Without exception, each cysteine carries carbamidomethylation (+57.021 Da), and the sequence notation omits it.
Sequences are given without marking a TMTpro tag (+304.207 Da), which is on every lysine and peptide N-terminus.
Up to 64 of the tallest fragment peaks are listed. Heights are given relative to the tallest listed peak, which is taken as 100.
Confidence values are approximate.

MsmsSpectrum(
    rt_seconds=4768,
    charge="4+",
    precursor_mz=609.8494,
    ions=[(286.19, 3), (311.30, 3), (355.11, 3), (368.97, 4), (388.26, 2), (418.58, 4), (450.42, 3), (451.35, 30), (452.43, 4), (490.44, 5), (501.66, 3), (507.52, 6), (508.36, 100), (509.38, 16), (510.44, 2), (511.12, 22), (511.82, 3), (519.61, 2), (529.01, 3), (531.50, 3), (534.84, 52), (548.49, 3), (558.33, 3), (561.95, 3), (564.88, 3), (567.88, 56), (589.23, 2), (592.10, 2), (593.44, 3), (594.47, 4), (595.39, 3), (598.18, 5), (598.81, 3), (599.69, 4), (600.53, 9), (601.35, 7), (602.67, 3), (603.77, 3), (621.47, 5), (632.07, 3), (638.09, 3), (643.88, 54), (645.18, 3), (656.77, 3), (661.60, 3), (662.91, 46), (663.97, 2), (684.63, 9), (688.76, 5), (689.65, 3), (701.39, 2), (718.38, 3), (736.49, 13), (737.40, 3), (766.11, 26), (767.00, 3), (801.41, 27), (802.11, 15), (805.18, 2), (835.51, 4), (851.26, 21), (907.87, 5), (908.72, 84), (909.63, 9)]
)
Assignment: KLENCNYAVDLGK
Est. probability: 0.99
Mods: only the fixed ones
Chemical formula: C89[13C]21H181N21[15N]6O31S
Theoretical neutral mass: 2435.3664 Da
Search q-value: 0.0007
Assigned peaks:
451.35 → y1
452.43 → y1 M+1
508.36 → y2
509.38 → y2 M+1
621.47 → y3
684.63 → b6^2
736.49 → y4
766.11 → b7^2
801.41 → b8^2
835.51 → y5
851.26 → b9^2
908.72 → b10^2

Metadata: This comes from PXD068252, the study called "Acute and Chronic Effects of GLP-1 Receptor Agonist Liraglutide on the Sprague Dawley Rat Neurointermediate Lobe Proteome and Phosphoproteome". Derived from Rattus norvegicus. Trypsin digestion, TMTpro 16-plex labelling, high pH reversed-phase fractionation (20 fractions), optional TiO2/FeNTA phosphopeptide enrichment, nano-LC-MS/MS on Orbitrap Fusion Lumos. Conditions of this sample: material: neurointermediate lobe of pituitary; strain: Sprague Dawley; fraction: 12. Peptides were produced with trypsin as the protease. Spectra from Orbitrap Fusion Lumos, fragmentation method CID. The fragment scans are low resolution (about ±0.5 m/z).